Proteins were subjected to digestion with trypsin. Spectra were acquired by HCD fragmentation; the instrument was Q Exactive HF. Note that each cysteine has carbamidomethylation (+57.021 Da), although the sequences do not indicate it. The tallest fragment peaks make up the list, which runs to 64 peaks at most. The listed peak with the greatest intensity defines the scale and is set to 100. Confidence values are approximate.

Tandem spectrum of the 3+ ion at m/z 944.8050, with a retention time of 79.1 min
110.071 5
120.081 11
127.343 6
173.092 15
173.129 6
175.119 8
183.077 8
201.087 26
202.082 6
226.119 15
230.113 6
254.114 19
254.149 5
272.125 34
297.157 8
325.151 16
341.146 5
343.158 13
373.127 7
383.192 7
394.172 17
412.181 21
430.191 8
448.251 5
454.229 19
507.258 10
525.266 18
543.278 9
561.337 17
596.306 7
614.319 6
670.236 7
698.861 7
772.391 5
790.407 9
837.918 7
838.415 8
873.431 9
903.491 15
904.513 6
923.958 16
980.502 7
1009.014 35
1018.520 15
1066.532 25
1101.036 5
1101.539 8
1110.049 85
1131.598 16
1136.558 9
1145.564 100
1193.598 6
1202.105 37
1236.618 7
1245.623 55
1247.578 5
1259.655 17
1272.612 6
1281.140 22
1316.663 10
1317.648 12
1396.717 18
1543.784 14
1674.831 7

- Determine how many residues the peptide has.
  Its length is 27 residues.

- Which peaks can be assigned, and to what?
  175.119 y1
448.251 y4
561.337 y5
790.407 y7
903.491 y8
1018.520 y9
1131.598 y10
1259.655 y11
1396.717 y12
698.861 y12++
1543.784 y13
772.391 y13++
1674.831 y14
837.918 y14++
873.431 y15++
923.958 y16++
980.502 y17++
1009.014 y18++
1066.532 y19++
1110.049 y20++
1145.564 y21++
1202.105 y22++
1245.623 y23++
1281.140 y24++
1316.663 y25++
201.087 b2
272.125 b3
343.158 b4
430.191 b5
543.278 b6
614.319 b7
1101.036 y20-H2O++
1101.539 y20-NH3++
1136.558 y21-H2O++
1193.598 y22-NH3++
1236.618 y23-H2O++
1272.612 y24-NH3++
183.077 b2-H2O
254.114 b3-H2O
325.151 b4-H2O
412.181 b5-H2O
525.266 b6-H2O
596.306 b7-H2O
173.092 a2
230.113 internal AAS
110.071 immonium H
120.081 immonium F
838.415 y14++ isotope

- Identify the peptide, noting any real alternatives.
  {"EAAASLASDGLTAMFHQLDINDLSSVR": "high"}

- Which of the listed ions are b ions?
  b2, b3, b4, b5, b6 and b7.

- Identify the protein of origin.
  Carbonyl reductase (A0A8D2ZTY6), residues 43 to 69 (not unique: other genes encoding it, 3).